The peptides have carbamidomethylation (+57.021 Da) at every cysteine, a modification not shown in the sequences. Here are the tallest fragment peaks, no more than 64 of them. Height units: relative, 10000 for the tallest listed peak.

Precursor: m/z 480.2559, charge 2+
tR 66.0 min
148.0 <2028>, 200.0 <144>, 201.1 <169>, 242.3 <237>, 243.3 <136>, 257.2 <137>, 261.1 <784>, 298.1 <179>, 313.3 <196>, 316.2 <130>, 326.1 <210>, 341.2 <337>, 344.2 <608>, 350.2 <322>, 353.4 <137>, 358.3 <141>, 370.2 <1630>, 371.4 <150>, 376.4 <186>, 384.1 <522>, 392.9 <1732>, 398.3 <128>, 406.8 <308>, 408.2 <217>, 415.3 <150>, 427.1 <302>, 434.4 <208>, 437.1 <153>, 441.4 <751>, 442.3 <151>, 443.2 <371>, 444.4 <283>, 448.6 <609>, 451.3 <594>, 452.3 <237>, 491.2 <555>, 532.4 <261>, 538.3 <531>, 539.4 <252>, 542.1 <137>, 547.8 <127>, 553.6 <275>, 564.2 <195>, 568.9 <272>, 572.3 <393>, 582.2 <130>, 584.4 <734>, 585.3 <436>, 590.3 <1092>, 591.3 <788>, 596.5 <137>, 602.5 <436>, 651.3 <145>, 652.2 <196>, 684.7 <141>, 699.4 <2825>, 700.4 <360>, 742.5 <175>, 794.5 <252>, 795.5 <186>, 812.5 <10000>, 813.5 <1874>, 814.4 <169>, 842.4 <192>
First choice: KAGLVDDLE
Conf.: 0.99
Monoisotopic mass: 958.4971 Da
Error: +0.1 ppm
Cleavages seen: 5 of 8
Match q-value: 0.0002
Protein's organism: Schizosaccharomyces pombe
Neutral mass: 958.497 Da
Labelled peaks: y1 (148.0); y2 (261.1); b4 (370.2); b4 M+1 (371.4); a5 (441.4); b5-H2O (451.3); y4 (491.2); y5-H2O (572.3); b6 (584.4); y5 (590.3); b7 (699.4); b7 M+1 (700.4); b8-H2O (794.5); b8 (812.5); b8 M+1 (813.5)

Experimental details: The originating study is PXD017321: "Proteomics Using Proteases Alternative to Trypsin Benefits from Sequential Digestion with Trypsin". Organism(s): Schizosaccharomyces pombe OY26. For these measurements the instrument was LTQ Orbitrap Elite and fragmentation was done by CID. The fragment scans are low resolution (about ±0.5 m/z).